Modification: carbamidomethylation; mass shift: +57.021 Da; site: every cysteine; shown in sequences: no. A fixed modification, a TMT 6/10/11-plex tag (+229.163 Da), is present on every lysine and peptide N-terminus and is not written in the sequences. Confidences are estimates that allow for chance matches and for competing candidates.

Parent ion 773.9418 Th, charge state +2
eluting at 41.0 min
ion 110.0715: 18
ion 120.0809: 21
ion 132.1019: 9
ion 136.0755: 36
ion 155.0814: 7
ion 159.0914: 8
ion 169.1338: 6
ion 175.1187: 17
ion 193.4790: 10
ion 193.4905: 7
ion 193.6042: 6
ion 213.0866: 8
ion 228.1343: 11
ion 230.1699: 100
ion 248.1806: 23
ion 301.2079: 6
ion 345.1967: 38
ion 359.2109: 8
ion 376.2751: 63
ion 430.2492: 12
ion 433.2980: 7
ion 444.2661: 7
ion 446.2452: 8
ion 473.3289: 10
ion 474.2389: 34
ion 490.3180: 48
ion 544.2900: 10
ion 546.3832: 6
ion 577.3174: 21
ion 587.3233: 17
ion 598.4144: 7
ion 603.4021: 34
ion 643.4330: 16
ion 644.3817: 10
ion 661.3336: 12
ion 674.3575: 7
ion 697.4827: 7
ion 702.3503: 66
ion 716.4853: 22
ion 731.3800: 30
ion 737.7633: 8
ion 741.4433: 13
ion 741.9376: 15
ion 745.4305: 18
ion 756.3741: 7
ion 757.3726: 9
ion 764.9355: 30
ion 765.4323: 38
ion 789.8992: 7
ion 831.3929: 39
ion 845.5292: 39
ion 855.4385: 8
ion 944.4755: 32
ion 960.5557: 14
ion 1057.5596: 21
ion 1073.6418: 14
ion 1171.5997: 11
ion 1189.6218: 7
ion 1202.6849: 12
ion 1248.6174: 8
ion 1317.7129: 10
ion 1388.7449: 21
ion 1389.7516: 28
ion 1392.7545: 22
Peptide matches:
* DELDEIINK | 99%
Mods: only the fixed ones
Molecular formula: C62[13C]8H117N13[15N]2O23
Calculated monoisotopic mass: 1545.8656 Da
Precursor error: +2.2 ppm
Matched intensity: 57%
Bond coverage: 8 of 8
Protein match: Transcription antitermination protein NusB (nusB, A0A6P1ZE35)
Protein positions: 78-86
Order not fixed by the main ion series: none
Fragment ions:
228.1343 → int(IN)
230.1699 → intact tag
345.1967 → b1
376.2751 → y1
446.2452 → a2
474.2389 → b2
490.3180 → y2
587.3233 → b3
603.4021 → y3
674.3575 → a4
702.3503 → b4
716.4853 → y4
764.9355 → precursor-H2O²⁺
765.4323 → precursor-NH3²⁺
831.3929 → b5
845.5292 → y5
944.4755 → b6
960.5557 → y6
1057.5596 → b7
1073.6418 → y7
1171.5997 → b8
1202.6849 → y8

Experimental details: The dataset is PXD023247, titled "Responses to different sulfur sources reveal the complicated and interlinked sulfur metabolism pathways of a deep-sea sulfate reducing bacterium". Sample species: Oceanidesulfovibrio marinus. Sample conditions: run type: fraction series; strain: CS1; material: cells. Protein cleavage by trypsin. Spectra from Q Exactive Plus, fragmentation method HCD.